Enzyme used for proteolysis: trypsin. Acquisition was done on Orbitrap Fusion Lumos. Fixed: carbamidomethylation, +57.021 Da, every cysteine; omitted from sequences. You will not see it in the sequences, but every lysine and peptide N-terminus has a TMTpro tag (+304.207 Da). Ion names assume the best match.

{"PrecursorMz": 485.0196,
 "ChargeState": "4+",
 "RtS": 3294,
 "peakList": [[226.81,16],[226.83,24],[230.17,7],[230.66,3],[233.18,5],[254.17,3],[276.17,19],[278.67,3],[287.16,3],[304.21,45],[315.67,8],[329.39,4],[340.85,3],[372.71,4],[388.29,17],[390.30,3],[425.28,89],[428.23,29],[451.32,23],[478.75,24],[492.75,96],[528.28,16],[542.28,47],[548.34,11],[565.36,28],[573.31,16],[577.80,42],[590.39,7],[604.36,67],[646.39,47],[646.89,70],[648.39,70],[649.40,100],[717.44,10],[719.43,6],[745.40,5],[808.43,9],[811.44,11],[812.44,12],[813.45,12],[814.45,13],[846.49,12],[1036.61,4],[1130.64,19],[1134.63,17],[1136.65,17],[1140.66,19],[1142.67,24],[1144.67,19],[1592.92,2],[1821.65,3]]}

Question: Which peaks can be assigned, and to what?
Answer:
451.32	y1
565.36	y2
573.31	b2
287.16	b2(2+)
315.67	b3(2+)
428.23	b5(2+)
492.75	b6(2+)
542.28	b7(2+)
577.80	b8(2+)
548.34	y2-NH3

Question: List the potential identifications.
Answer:
  MHGPQEVAFANK (prob. 99%)

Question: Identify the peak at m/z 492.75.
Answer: You are looking at b6(2+) at m/z 492.75, which corresponds to the first 6 residues (MHGPQE), charge 2+.

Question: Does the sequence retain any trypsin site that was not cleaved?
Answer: No missed sites.

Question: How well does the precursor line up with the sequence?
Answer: +0.4 ppm, based on a calculated m/z of 485.0194.